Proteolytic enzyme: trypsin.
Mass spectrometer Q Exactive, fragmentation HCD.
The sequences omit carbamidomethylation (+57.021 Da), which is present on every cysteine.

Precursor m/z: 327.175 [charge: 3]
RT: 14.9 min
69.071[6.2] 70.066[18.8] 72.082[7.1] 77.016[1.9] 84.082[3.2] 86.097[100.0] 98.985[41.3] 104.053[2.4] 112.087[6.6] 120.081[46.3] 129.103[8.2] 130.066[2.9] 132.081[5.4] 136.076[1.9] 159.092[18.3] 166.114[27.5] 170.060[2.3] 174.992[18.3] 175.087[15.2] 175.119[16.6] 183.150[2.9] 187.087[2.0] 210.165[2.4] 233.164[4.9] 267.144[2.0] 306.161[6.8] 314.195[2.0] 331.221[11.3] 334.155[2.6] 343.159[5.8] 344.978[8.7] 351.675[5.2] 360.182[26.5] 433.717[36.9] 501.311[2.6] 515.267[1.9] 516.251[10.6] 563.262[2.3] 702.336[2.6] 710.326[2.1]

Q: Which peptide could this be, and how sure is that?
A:
1. IFWSDRR (98%)

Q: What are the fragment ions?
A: [(86.097, "L/I immonium"), (112.087, "R-NH3 immonium"), (120.081, "F immonium"), (159.092, "W immonium"), (166.114, "y2 2+"), (175.119, "y1"), (233.164, "a2"), (267.144, "y4 2+"), (306.161, "int(FW-CO)"), (314.195, "y2-NH3"), (331.221, "y2"), (334.155, "int(FW)"), (360.182, "y5 2+"), (433.717, "y6 2+"), (515.267, "y4-H2O"), (702.336, "y5-NH3")]

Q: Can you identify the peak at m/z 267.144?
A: m/z 267.144, ion y4 2+, the last 4 residues (SDRR), charge 2+.

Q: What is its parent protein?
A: Prolyl hydroxylase EGLN2 (EGLN2, Q96KS0), residues 349 to 355.

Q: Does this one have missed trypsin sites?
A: No cut occurred after R6, so the count is 1.

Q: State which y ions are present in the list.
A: y1, y2, y4, y5 and y6.